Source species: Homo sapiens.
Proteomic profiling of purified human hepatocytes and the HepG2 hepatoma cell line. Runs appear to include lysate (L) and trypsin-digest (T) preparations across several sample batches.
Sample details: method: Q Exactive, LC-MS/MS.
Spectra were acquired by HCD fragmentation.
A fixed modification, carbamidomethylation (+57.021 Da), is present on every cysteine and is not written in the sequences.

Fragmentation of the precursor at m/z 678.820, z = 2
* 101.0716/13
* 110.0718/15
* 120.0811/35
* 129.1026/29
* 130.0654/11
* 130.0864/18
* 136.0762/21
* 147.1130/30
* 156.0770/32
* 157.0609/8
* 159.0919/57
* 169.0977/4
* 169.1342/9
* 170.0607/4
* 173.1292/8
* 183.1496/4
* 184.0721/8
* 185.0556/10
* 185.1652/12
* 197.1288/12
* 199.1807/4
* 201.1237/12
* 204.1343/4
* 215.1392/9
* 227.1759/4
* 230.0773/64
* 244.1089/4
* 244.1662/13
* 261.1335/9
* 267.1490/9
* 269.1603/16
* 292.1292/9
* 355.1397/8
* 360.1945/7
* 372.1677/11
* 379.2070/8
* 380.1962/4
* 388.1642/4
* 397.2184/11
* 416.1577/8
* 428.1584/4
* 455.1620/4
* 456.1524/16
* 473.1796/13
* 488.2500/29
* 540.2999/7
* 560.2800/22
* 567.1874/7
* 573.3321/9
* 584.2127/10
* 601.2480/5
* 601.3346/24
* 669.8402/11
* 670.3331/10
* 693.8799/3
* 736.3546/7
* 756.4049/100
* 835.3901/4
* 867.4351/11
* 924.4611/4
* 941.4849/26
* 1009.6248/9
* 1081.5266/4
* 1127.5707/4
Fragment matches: {"156.0770": "y_1 +H", "269.1603": "y_2 +L", "397.2184": "y_3 +Q", "560.2800": "y_4 +Y", "756.4049": "y_6 +PV", "941.4849": "y_8 +GQ", "1127.5707": "y_9 +W", "230.0773": "b_2 +NN[+0.9840]", "416.1577": "b_3 +W", "473.1796": "b_4 +G", "379.2070": "y_3-H2O", "380.1962": "y_3-NH3", "867.4351": "y_7-NH3", "924.4611": "y_8-NH3", "455.1620": "b_4-H2O", "456.1524": "b_4-NH3", "584.2127": "b_5-NH3", "388.1642": "a_3", "169.1342": "internal PV-CO", "197.1288": "internal PV", "244.1089": "internal WG", "292.1292": "internal YQ", "360.1945": "internal PVY", "372.1677": "internal WGQ", "488.2500": "internal QPVY", "601.3346": "internal PVYQL", "101.0716": "imm. Q", "110.0718": "imm. H", "136.0762": "imm. Y", "159.0919": "imm. W"}
Proposed peptide: NN[+0.9840]WGQPVYQLH
Match confidence: medium
Other possibilities: N[+0.9840]NWGQPVYQLH - very low
The site of the modification is ambiguous.
Protein's organism: Homo sapiens